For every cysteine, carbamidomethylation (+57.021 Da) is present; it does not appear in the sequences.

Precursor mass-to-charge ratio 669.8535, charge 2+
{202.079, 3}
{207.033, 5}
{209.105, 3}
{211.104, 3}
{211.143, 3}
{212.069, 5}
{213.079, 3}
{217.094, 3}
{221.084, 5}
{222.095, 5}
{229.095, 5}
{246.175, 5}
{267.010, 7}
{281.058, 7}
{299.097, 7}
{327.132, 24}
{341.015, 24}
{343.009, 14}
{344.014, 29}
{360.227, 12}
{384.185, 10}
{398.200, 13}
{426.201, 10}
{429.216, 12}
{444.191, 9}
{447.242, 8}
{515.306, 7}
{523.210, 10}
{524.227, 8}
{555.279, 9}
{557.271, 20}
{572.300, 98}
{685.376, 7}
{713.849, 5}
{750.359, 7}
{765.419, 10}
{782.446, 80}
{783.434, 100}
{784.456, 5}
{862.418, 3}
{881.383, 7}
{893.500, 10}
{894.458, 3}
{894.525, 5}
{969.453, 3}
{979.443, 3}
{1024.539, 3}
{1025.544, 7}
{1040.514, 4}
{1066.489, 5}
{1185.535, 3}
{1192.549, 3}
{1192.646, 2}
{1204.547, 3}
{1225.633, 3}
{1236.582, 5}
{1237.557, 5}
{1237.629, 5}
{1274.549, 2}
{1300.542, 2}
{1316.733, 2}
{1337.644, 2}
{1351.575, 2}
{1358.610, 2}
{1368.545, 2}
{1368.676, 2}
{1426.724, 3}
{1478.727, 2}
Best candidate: LSNNQPLPDNVK
Est. probability: 99%
Modified residues: none | Theoretical neutral mass: 1337.6939 Da | Precursor error: -1.1 ppm | Explained intensity: 42% | Bonds covered: 7 of 11 | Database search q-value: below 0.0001 | Order not shown by the fragments: S2-N3, P8-D9, N10-K12
Identified fragments: 360.227 = y3+ +NVK, 572.300 = y5+ +PD, 685.376 = y6+ +L, 782.446 = y7+ +P, 1024.539 = y9+ +NQ, 1225.633 = y11+ +SN, 429.216 = b4+, 557.271 = b5+ +Q, 555.279 = y5-NH3+, 765.419 = y7-NH3+, 447.242 = y8-NH3++, 327.132 = int PDN, 426.201 = int PDNV

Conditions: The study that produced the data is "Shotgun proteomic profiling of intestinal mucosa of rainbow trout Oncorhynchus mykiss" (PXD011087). Source species: Oncorhynchus mykiss. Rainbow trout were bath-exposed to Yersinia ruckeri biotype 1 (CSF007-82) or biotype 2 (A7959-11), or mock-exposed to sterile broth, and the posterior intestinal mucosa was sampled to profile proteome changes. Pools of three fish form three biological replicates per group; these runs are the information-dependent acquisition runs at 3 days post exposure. Conditions of this sample: material: posterior intestinal mucosa; treatment: mock exposure (sterile tryptic soya broth); time: 3 days post exposure; extract: FASP tryptic digest. Cleaved with trypsin. Instrument used: TripleTOF 5600.